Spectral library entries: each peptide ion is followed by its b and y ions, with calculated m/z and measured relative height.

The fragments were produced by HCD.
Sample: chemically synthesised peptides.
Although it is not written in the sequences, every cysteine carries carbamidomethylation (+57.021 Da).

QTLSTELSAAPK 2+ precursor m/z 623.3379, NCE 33
MZ=147.113|INT=67 = y1
MZ=230.114|INT=32 = b2
MZ=244.166|INT=100 = y2
MZ=315.203|INT=42 = y3
MZ=386.240|INT=3 = y4
MZ=473.272|INT=5 = y5
MZ=586.356|INT=5 = y6
MZ=715.398|INT=5 = y7
MZ=816.446|INT=6 = y8
MZ=903.478|INT=12 = y9
MZ=1002.510|INT=29 = b10
MZ=1016.562|INT=6 = y10
MZ=1099.563|INT=26 = b11

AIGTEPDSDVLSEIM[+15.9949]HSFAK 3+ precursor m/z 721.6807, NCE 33
MZ=147.113|INT=46 = y1
MZ=183.113|INT=8 = y3++
MZ=185.128|INT=63 = b2
MZ=218.150|INT=17 = y2
MZ=242.150|INT=29 = b3
MZ=343.198|INT=12 = b4
MZ=365.218|INT=16 = y3
MZ=452.250|INT=27 = y4
MZ=472.240|INT=9 = b5
MZ=533.255|INT=21 = y9++
MZ=589.309|INT=28 = y5
MZ=736.345|INT=19 = y6
MZ=740.361|INT=10 = y13++
MZ=797.875|INT=24 = y14++
MZ=846.401|INT=100 = y15++
MZ=849.429|INT=29 = y7
MZ=886.379|INT=10 = b9
MZ=961.446|INT=10 = y17++
MZ=978.471|INT=21 = y8
MZ=989.957|INT=17 = y18++
MZ=1065.503|INT=96 = y9
MZ=1178.587|INT=71 = y10
MZ=1277.656|INT=17 = y11
MZ=1392.683|INT=13 = y12
MZ=1594.742|INT=10 = y14
MZ=1691.795|INT=14 = y15

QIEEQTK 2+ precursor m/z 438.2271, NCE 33
MZ=147.113|INT=79 = y1
MZ=242.150|INT=24 = b2
MZ=248.160|INT=100 = y2
MZ=376.219|INT=37 = y3
MZ=505.262|INT=81 = y4

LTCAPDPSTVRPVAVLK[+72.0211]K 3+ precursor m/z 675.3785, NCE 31
MZ=147.113|INT=86 = y1
MZ=215.139|INT=40 = b2
MZ=347.229|INT=21 = y2
MZ=446.207|INT=13 = b4
MZ=460.313|INT=12 = y3
MZ=559.381|INT=2 = y4
MZ=591.882|INT=4 = y10++
MZ=599.798|INT=1 = b11++
MZ=630.419|INT=2 = y5
MZ=635.398|INT=3 = y11++
MZ=658.286|INT=7 = b6
MZ=683.924|INT=100 = y12++
MZ=741.438|INT=7 = y13++
MZ=789.964|INT=72 = y14++
MZ=825.483|INT=29 = y15++
MZ=826.540|INT=5 = y7
MZ=842.371|INT=3 = b8
MZ=943.419|INT=3 = b9
MZ=1182.757|INT=2 = y10
MZ=1198.589|INT=3 = b11
MZ=1366.842|INT=1 = y12
MZ=1481.869|INT=2 = y13
MZ=1578.921|INT=3 = y14

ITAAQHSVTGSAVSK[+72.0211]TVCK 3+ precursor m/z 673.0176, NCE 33
MZ=147.113|INT=83 = y1
MZ=215.139|INT=100 = b2
MZ=622.331|INT=15 = b6
MZ=709.363|INT=46 = b7
MZ=808.431|INT=35 = b8
MZ=909.479|INT=17 = b9
MZ=966.500|INT=17 = b10
MZ=1053.532|INT=28 = b11
MZ=1108.567|INT=18 = y10
MZ=1124.569|INT=65 = b12
MZ=1223.638|INT=15 = b13